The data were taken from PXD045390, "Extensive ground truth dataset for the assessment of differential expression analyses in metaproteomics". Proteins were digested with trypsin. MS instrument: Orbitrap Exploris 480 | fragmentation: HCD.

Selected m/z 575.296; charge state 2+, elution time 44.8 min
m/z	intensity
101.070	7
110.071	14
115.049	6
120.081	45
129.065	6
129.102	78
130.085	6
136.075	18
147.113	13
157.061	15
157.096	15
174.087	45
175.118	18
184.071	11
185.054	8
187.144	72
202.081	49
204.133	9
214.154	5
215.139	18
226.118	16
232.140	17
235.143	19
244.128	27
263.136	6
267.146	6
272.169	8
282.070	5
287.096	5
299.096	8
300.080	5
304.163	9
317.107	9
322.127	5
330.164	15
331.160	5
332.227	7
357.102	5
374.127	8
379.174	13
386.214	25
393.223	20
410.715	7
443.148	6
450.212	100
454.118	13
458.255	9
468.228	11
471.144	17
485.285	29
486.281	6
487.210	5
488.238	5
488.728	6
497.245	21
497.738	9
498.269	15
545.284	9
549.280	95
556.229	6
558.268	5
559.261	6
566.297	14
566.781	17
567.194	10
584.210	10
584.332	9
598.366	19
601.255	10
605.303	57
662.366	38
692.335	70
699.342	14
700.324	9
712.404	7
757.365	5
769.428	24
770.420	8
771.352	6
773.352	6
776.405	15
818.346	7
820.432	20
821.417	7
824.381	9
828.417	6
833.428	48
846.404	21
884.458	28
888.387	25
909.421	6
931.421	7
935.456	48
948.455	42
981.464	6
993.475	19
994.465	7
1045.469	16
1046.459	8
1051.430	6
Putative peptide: TLDKSPDAFR
P(correct): 0.99
Mods: none; Calculated mass: 1148.5826 Da; Matched intensity: 27%; Bonds covered: 7 of 9; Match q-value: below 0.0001; Neutral mass: 1148.577 Da; Order not shown by the fragments: T1-L2, P6-D7
Peak labels: {"120.081": "Imm-F", "175.118": "y1", "187.144": "a2", "215.139": "b2", "330.164": "b3", "331.160": "internal DKS", "393.223": "y3", "410.715": "y7++", "458.255": "b4", "468.228": "y8++", "488.238": "b9++", "545.284": "b5", "566.297": "prec-H2O++", "566.781": "prec-NH3++", "605.303": "y5", "692.335": "y6", "757.365": "b7", "820.432": "y7", "828.417": "b8", "935.456": "y8"}
Likely also present: NSDGNLVAM[+15.9949]GR (2+), giving b2 202.081, y2 232.140, b3 317.107, b4 374.127, y3 379.174, y4 450.212, y5 549.280, b6 601.255, y6 662.366, b7 700.324, y7 776.405, y8 833.428, y9 948.455